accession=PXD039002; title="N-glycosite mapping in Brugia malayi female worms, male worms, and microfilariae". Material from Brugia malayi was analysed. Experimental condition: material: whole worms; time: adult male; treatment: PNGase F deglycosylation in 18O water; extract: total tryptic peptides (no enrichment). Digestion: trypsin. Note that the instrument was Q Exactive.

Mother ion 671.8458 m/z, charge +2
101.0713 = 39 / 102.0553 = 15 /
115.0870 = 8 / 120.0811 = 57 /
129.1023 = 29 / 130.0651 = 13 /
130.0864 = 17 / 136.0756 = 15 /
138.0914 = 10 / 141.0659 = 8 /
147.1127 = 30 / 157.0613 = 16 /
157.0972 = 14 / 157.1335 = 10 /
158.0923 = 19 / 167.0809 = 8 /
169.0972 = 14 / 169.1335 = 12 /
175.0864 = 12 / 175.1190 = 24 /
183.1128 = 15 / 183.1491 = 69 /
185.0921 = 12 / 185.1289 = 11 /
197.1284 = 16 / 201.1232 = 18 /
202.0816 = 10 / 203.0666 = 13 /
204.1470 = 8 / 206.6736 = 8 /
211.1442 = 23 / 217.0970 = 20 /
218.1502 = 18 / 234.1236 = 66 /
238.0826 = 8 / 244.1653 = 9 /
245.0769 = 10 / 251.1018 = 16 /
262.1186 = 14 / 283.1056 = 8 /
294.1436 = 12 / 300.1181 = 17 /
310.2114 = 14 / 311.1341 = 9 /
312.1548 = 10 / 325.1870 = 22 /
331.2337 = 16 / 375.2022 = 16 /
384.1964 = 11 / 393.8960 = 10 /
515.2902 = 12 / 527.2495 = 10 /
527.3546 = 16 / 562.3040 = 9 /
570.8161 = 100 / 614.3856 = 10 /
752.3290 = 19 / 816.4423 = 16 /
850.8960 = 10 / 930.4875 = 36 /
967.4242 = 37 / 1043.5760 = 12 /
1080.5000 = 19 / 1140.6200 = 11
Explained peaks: 129.1023 (y1-H2O); 130.0864 (y1-NH3); 147.1127 (y1); 201.1232 (y2-NH3); 203.0666 (b2); 218.1502 (y2); 300.1181 (b3); 310.2114 (int(PVL)); 325.1870 (int(PLN)); 331.2337 (y3); 527.2495 (b5); 527.3546 (y5); 562.3040 (y11-NH3(2+)); 570.8161 (y11(2+)); 614.3856 (y6); 816.4423 (y8); 930.4875 (y9); 1043.5760 (y10); 1140.6200 (y11)
Plausible peptides:
1) SDPLNSDSPVLAK - 0.99
Modifications: none
Molecular formula: C57H95N15O22
Monoisotopic mass: 1341.6776 Da
Intensity explained: 35%
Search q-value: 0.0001
From protein: non-specific serine/threonine protein kinase (bma-unc-22, A0A0K0JSP5)
Protein positions: 3932-3944
Precursor neutral mass: 1341.677 Da